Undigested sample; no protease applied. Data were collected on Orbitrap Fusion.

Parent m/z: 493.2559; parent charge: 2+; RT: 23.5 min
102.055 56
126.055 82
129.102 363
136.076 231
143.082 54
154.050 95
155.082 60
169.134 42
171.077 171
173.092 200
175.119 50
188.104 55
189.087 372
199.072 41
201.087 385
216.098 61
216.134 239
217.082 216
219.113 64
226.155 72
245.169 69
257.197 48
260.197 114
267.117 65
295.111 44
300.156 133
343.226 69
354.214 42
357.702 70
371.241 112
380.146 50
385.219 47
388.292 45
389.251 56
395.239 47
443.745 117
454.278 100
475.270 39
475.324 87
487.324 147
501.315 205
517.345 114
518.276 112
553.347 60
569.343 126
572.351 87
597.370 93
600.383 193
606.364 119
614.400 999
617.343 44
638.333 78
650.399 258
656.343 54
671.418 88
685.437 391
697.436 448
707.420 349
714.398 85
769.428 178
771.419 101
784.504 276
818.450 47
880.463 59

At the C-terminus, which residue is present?
Leucine or isoleucine (L/I).

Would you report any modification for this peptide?
No, nothing to report.

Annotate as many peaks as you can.
260.20 [y2] | 388.29 [y3] | 475.32 [y4] | 606.36 [y5] | 769.43 [y6] | 385.22 [y6²⁺] | 217.08 [b2] | 380.15 [b3] | 880.46 [y7-H2O] | 199.07 [b2-H2O] | 189.09 [a2] | 102.06 [Imm-E] | 136.08 [Imm-Y]

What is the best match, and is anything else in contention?
1) SEYMSKKI: confident
Probable co-eluting peptide: AEVAPKTRL [z=2] - 201.09 [b2] | 300.16 [b3] | 389.25 [y3] | 517.35 [y4] | 614.40 [y5] | 685.44 [y6] | 784.50 [y7]